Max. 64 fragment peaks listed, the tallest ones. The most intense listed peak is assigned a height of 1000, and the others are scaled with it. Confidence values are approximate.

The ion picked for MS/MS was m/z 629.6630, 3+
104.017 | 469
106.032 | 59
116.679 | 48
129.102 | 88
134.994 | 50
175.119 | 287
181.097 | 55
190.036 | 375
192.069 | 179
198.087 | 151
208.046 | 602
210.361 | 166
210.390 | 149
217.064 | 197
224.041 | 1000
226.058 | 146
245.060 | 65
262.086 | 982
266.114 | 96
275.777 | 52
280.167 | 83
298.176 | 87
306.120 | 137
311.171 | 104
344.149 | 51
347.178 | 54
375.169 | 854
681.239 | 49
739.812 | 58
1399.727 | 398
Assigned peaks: y(1) +R = 175.12; y(3)^2 +GE = 181.10; y(12) = 1399.73; b(2) +M(+15.99)N = 262.09; b(3) +L = 375.17; b(2)-64 = 198.09; b(2)-17 = 245.06; b(3)-64 = 311.17; a(3) = 347.18; int PTV-18 = 280.17; int PTV = 298.18
Peptide matches:
  M(+15.99)NLIPTVIEQTNRGER (confidence 90%)
Elemental formula: C78H135N25O27S; Theoretical neutral mass: 1885.9680 Da; Explained intensity: 44%; Source protein: ATP-dependent Clp protease proteolytic subunit (clpP, P80244); Species: Bacillus subtilis; Residues the ladder does not order: M1-N2, P5-R13, G14-E15

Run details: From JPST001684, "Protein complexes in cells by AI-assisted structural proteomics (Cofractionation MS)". Biological source: Bacillus subtilis subsp. subtilis str. 168. Sample details: strain: 168. Digestion of the proteins employed trypsin. The mass spectrometer was Q Exactive.